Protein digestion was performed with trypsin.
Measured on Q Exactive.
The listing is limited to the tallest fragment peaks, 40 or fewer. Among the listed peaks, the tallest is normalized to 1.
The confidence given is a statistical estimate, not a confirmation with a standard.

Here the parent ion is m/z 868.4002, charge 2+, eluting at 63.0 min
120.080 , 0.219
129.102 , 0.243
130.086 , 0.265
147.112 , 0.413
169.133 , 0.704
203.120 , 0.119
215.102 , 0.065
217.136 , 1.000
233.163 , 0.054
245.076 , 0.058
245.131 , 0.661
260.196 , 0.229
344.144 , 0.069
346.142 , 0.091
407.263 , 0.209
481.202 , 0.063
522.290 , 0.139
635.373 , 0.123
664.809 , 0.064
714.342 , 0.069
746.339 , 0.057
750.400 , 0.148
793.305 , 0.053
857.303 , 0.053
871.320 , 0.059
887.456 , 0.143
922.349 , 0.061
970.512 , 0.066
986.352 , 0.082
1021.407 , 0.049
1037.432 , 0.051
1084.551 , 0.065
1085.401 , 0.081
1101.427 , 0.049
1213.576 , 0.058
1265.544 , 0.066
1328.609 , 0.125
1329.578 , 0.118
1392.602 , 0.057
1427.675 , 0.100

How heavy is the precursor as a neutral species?
By the relation M = (m/z − 1.00728) × 2, M is 1734.786 Da.

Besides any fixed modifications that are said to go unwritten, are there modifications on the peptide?
Yes, report oxidation on M7.

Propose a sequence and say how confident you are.
IMVDENM[+15.9949]HDIDFLK
Match probability: 0.99

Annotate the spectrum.
147.112 (y1), 260.196 (y2), 407.263 (y3), 522.290 (y4), 635.373 (y5), 750.400 (y6), 887.456 (y7), 1392.602 (y11), 746.339 (y12^2), 245.131 (b2), 1101.427 (b9), 129.102 (y1-18), 130.086 (y1-17), 1213.576 (y10-64), 1328.609 (y11-64), 1427.675 (y12-64), 714.342 (y12-64^2), 1037.432 (b9-64), 1265.544 (b11-64), 217.136 (a2), 215.102 (int. VD), 245.076 (int. DE), 344.144 (int. VDE), 346.142 (int. MVD), 481.202 (int. HDID), 120.080 (immonium F)

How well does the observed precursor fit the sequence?
Calc. m/z 868.4051, error -5.7 ppm.